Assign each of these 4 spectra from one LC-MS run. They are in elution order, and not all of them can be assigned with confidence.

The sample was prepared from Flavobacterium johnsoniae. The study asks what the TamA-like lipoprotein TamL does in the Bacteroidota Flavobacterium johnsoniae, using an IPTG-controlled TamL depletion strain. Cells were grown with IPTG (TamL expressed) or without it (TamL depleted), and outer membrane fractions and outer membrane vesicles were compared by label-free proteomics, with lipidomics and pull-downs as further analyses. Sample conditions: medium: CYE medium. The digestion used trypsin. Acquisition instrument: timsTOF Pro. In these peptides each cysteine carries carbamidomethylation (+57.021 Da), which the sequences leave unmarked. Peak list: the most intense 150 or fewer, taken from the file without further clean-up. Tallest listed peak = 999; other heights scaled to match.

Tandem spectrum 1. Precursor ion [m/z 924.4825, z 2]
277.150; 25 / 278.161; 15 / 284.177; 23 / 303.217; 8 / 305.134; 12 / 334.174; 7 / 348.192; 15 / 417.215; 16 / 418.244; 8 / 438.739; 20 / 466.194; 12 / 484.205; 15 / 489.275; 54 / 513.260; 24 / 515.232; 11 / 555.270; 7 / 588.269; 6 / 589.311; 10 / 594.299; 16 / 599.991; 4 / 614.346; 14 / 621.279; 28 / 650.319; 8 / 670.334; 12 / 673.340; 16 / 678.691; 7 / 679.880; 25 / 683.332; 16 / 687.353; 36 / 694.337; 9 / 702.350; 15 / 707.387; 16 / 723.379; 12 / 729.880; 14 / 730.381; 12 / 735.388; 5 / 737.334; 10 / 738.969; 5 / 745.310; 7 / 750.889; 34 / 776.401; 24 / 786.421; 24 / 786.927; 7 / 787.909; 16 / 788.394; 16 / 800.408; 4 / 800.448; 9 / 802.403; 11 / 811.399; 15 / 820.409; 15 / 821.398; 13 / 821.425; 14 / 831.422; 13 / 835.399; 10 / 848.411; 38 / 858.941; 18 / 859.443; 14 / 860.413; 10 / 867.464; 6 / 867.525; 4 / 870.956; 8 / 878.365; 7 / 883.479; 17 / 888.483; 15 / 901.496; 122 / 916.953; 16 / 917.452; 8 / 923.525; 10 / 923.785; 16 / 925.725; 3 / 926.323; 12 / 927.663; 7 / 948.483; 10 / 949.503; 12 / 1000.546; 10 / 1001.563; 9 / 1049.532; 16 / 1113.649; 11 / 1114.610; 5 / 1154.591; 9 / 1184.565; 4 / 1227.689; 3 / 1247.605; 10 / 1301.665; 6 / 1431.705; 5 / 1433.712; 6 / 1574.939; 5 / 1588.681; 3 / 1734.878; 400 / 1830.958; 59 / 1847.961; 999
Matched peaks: no ion series assigned
Match: none found

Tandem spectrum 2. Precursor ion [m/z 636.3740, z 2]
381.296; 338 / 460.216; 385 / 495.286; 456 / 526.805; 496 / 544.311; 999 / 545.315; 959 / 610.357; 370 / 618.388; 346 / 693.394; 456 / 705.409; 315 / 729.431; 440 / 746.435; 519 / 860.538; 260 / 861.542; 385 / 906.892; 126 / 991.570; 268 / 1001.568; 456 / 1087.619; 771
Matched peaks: 544.311 -> y10++, 618.388 -> y6, 746.435 -> y7, 1087.619 -> y10
Match: ALPMIQTIGSLK
Assignment confidence: highly likely, 90%
Explained intensity: 32%

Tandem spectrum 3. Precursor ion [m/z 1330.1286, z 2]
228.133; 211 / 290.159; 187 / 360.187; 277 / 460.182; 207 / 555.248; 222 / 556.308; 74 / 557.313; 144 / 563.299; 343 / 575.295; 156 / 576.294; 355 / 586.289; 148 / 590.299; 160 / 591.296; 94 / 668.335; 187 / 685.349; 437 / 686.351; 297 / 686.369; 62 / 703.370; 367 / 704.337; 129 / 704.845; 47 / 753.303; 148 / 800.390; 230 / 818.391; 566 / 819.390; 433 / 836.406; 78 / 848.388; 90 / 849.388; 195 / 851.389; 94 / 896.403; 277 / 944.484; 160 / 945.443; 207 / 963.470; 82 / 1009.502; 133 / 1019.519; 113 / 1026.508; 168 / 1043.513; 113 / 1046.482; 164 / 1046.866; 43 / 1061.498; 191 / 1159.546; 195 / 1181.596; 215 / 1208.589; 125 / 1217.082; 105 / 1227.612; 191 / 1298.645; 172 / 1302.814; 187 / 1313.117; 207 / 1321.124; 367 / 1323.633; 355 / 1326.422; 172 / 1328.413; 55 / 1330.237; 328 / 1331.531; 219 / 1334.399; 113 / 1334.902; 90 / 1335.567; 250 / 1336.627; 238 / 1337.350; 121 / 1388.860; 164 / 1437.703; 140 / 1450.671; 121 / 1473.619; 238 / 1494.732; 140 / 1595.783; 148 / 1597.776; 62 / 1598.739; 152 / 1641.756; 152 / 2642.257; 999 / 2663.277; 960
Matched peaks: no ion series assigned
Match: unassigned
Several fragments fit a peptide of similar m/z: LNNFTIDGSVFNNGFGLGSESQAGGR (2+, m/z 1329.63): 228.133 -> b2, 704.337 -> y7, 848.388 -> y9, 1208.589 -> b11, 1336.627 -> y14, 1450.671 -> y15

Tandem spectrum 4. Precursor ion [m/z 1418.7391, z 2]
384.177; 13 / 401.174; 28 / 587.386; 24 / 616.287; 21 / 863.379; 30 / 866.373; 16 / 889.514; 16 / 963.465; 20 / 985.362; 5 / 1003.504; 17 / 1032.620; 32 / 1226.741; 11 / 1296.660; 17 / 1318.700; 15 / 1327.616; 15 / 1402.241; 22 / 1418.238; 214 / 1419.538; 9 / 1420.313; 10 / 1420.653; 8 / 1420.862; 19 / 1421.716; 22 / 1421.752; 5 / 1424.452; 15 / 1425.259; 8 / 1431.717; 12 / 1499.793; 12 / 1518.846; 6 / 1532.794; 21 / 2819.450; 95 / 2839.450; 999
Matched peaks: no ion series assigned
Match: unassigned